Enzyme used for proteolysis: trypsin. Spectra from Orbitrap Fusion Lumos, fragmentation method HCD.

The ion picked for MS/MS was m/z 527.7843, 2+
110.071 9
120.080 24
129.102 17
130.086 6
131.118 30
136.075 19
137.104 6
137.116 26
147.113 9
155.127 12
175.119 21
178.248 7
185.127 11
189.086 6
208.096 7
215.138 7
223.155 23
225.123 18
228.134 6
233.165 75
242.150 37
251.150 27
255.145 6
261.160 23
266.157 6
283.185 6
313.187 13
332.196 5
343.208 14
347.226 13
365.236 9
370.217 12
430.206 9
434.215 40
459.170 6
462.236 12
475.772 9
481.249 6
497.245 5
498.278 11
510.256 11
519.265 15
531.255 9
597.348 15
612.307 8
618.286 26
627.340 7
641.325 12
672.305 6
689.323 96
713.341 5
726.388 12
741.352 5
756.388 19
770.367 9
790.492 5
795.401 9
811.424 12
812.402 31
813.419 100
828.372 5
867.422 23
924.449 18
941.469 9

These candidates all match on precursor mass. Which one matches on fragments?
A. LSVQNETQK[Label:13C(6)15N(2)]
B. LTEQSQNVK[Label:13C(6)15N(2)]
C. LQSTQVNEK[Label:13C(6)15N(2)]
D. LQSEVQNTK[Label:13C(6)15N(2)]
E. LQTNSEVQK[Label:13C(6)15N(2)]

Select D (LQSEVQNTK[Label:13C(6)15N(2)]).

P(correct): 99%
Assignments:
m/z 137.116: y1-H2O
m/z 155.127: y1
m/z 225.123: b2-NH3
m/z 242.150: b2
m/z 370.217: y3
m/z 462.236: y8-H2O²⁺
m/z 481.249: y4-NH3
m/z 498.278: y4
m/z 597.348: y5
m/z 726.388: y6
m/z 795.401: y7-H2O
m/z 813.419: y7
m/z 924.449: y8-NH3
m/z 941.469: y8